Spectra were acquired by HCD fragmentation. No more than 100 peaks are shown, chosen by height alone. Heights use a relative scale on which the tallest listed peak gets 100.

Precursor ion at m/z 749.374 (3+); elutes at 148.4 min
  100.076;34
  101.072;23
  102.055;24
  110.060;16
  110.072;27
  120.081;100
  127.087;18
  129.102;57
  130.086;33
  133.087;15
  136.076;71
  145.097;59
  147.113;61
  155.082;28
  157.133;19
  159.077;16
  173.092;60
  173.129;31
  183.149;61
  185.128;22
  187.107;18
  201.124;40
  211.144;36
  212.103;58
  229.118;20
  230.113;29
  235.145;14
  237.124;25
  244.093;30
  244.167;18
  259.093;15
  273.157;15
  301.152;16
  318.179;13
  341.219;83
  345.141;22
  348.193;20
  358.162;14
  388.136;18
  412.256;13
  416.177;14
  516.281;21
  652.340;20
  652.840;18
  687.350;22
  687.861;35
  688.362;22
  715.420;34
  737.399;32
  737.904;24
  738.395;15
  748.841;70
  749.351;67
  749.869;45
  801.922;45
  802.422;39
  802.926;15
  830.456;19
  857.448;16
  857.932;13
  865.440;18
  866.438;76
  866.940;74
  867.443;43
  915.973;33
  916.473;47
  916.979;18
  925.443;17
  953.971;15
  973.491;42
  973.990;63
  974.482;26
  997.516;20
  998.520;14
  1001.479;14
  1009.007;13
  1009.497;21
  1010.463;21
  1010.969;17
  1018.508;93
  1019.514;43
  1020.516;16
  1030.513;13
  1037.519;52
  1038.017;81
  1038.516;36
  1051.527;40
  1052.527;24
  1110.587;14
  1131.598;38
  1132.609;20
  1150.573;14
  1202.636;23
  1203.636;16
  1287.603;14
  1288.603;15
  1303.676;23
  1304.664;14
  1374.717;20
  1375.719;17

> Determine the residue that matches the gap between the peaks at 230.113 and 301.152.
The gap is 71.039, which matches alanine (A), residue mass 71.037.

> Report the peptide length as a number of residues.
22 residues long.

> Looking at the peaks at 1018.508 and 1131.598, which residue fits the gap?
The residue mass of leucine or isoleucine (L/I) is 113.084, which matches the gap of 113.090.

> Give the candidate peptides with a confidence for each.
ATGADVEEVATAIGMDQRIGNK, very strong, 99%

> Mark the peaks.
147.113 (y1 +K) | 318.179 (y3 +GN) | 715.420 (y6 +QRI) | 830.456 (y7 +D) | 1018.508 (y9 +GM) | 1131.598 (y10 +I) | 1202.636 (y11 +A) | 1303.676 (y12 +T) | 652.340 (y12++) | 1374.717 (y13 +A) | 687.861 (y13++) | 737.399 (y14++ +V) | 801.922 (y15++ +E) | 866.438 (y16++ +E) | 915.973 (y17++ +V) | 973.491 (y18++ +D) | 1009.007 (y19++ +A) | 1037.519 (y20++ +G) | 173.092 (b2 +AT) | 230.113 (b3 +G) | 301.152 (b4 +A) | 416.177 (b5 +D) | 129.102 (y1-H2O) | 130.086 (y1-NH3) | 1001.479 (y9-NH3) | 857.448 (y16-H2O++) | 857.932 (y16-NH3++) | 155.082 (b2-H2O) | 212.103 (b3-H2O) | 925.443 (b10-H2O) | 145.097 (a2) | 273.157 (a4) | 157.133 (internal-AI-CO) | 159.077 (internal-TG) | 185.128 (internal-AI) | 201.124 (internal-VE-CO) | 229.118 (internal-VE) | 244.093 (internal-DQ) | 259.093 (internal-EE) | 345.141 (internal-TGAD) | 358.162 (internal-VEE) | 101.072 (imm(Q)) | 102.055 (imm(E)) | 652.840 (y12++ iso1) | 688.362 (y13++ iso1) | 737.904 (y14++ iso1) | 802.422 (y15++ iso1) | 802.926 (y15++ iso2) | 866.940 (y16++ iso1) | 867.443 (y16++ iso2) | 916.473 (y17++ iso1) | 916.979 (y17++ iso2) | 973.990 (y18++ iso1) | 1019.514 (y9 iso1) | 1020.516 (y9 iso2) | 1038.017 (y20++ iso1) | 1038.516 (y20++ iso2) | 1132.609 (y10 iso1) | 1203.636 (y11 iso1) | 1375.719 (y13 iso1)

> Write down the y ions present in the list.
y1, y3, y6, y7, y9, y10, y11, y12, y13, y14, y15, y16, y17, y18, y19 and y20.

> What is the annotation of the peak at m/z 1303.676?
At m/z 1303.676 the ion is y12, which denotes the last 12 residues (TAIGMDQRIGNK), charge 1+.

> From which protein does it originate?
UDP-glucose 6-dehydrogenase (UGDH, O60701), residues 243 to 264.